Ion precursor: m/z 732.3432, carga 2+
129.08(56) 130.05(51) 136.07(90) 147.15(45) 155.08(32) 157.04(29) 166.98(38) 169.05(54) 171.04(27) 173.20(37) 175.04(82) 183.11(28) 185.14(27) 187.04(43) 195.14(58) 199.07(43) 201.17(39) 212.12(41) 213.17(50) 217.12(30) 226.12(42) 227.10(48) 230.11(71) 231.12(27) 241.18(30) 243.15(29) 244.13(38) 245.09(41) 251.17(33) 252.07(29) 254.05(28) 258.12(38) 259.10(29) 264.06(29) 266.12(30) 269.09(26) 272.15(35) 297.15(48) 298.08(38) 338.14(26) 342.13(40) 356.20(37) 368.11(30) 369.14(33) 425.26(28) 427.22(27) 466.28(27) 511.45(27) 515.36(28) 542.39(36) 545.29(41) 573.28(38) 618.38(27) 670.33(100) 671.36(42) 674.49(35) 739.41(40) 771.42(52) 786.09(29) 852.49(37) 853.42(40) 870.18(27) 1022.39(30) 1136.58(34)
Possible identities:
#1 TQNGLLS[+79.9663]PPAEEK (very strong, 99%)
Mods: phosphorylation on S7 | Chemical formula: C59H99N16O25P | Monoisotopic mass: 1462.6705 Da | Explained intensity: 23% | Bond coverage: 4 of 12 | Protein match: Adenylate cyclase type 9 (Adcy9, P51830) | Organism: Mus musculus | Precursor neutral mass: 1462.672 Da | Order not fixed by the main ion series: T1-Q2, N3-S7, P9-E12
Fragment assignments:
mz,ion
670.33,y6
230.11,b2
129.08,y1-H2O
213.17,b2-NH3
147.15,y1
671.36,y6 13C
212.12,b2-H2O
739.41,y7-H3PO4
573.28,y5
852.49,y8-H3PO4
1136.58,y11-H3PO4
1022.39,y10-H3PO4

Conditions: The sample is from Mus musculus. Acquisition instrument: Orbitrap Fusion Lumos. Expect fragment mass errors of up to 0.5 m/z.